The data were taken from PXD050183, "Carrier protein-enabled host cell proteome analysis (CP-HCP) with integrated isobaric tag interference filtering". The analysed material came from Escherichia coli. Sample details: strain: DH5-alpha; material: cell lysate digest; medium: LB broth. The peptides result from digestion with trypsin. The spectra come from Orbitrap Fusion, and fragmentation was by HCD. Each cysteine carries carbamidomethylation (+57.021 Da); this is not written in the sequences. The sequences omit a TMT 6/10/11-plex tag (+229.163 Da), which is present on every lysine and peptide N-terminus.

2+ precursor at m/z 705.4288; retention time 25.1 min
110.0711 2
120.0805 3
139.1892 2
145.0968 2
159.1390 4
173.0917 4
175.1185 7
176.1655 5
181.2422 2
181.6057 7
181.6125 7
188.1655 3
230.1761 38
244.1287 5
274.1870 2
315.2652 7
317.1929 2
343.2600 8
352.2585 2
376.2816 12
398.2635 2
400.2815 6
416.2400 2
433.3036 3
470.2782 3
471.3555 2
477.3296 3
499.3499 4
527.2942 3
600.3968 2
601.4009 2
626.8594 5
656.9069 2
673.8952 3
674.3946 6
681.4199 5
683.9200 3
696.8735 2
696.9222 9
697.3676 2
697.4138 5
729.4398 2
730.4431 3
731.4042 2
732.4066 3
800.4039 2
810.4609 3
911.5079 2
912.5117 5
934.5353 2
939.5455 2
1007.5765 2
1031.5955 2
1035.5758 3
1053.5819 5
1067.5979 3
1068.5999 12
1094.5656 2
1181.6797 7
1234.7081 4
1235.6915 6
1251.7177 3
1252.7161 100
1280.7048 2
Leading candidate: IGVTEGFTK
Probability: 0.99
Close rivals: none found
Mods: only the fixed ones
Calculated mass: 1408.8332 Da
Share of listed intensity explained: 19%
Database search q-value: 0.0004
Protein: Large ribosomal subunit protein uL6 (rplF, P0AG57)
Protein positions: 77-85
Protein's organism: Escherichia coli
Measured neutral mass: 1408.843 Da
Annotated peaks: {"120.08": "F immonium", "315.27": "a1", "343.26": "b1", "376.28": "y1", "400.28": "b2", "471.36": "a3", "477.33": "y2", "499.35": "b3", "600.40": "b4", "681.42": "y4", "696.92": "parent-NH3 2+", "729.44": "b5", "810.46": "y5", "911.51": "y6", "1067.60": "y8"}